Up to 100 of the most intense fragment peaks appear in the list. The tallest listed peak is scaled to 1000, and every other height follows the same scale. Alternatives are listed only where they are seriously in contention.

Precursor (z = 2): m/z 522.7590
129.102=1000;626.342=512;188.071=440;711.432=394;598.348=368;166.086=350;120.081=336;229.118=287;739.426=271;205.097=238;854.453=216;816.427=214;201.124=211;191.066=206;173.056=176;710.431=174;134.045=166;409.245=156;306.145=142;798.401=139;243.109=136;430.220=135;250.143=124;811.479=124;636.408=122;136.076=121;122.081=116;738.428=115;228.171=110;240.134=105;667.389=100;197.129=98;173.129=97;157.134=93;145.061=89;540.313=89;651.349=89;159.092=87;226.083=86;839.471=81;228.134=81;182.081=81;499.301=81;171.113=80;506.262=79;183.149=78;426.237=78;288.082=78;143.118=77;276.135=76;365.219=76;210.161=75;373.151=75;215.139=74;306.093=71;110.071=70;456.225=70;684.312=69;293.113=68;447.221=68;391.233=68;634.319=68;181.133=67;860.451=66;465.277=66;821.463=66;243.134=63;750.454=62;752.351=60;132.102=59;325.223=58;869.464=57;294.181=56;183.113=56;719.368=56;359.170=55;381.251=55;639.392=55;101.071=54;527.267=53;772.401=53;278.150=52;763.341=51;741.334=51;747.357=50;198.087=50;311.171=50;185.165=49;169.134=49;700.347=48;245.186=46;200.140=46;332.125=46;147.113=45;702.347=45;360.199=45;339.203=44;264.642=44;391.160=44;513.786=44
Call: RWSPVIDGD (high)
Modified residues: none
Chemical formula: C46H69N13O15
Mass error: -0.2 ppm
Intensity explained: 23%
Cleavages seen: 6 of 8
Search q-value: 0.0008
From protein: Gut esterase 1 (ges-1, Q04457)
Residues: 285-293
Organism: Caenorhabditis elegans
Stretches of unproven order: R1-S3
Matched peaks: 134.045 is y1; 159.092 is Imm-W; 173.056 is y2-18; 191.066 is y2; 288.082 is y3-18; 306.093 is y3; 430.220 is b3; 527.267 is b4; 598.348 is a5; 626.342 is b5; 711.432 is a6; 739.426 is b6; 854.453 is b7

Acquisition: Taxon: Caenorhabditis elegans. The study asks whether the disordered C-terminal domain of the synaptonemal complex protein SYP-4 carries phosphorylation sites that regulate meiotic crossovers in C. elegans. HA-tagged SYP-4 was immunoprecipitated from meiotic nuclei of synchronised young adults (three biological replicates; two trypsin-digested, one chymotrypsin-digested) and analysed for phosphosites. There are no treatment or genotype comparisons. The protease here was chymotrypsin.